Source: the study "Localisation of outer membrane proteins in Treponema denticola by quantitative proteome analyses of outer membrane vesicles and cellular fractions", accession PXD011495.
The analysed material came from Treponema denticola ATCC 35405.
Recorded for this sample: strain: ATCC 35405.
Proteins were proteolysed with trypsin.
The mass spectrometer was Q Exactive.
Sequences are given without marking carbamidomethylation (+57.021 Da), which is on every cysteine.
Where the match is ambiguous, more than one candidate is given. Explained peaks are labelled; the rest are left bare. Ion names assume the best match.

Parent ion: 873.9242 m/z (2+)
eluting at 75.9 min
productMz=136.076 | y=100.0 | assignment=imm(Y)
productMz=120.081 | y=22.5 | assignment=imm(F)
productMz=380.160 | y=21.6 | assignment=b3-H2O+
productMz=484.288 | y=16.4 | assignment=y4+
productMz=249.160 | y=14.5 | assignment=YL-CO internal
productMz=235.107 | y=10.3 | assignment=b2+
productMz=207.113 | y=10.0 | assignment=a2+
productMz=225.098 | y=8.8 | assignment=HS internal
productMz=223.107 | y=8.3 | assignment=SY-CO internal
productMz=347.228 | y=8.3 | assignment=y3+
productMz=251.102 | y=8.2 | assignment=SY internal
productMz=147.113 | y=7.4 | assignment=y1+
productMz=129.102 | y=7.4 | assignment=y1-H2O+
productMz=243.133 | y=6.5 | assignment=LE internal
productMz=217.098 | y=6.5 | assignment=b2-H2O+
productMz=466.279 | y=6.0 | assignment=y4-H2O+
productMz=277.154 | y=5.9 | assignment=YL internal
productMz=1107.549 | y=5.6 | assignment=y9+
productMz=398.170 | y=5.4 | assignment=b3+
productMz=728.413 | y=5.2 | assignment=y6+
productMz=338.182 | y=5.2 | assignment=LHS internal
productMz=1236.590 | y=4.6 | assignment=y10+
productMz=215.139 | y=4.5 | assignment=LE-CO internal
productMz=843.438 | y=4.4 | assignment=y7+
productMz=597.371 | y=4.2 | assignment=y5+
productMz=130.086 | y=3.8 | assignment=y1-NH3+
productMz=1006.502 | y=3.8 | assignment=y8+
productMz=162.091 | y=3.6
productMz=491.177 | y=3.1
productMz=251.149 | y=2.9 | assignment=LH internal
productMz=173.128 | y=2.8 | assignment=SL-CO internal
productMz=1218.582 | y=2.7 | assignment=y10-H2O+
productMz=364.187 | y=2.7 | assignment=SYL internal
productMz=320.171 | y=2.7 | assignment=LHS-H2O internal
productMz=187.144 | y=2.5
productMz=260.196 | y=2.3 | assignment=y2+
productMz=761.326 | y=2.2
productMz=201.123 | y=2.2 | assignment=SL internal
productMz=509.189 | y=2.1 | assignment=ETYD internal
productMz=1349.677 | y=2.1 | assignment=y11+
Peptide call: FSYLETYDMLHSLK
Confidence: confident, 99%
Calculated mass: 1745.8335 Da | Error: +0.2 ppm | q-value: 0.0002 | Protein: Pyruvate ferredoxin/flavodoxin oxidoreductase family protein (TDE_0665, Q73PY0) | Location: 500-513 | Species: Treponema denticola | Precursor neutral mass: 1745.834 Da | Order not fixed by the main ion series: F1-S2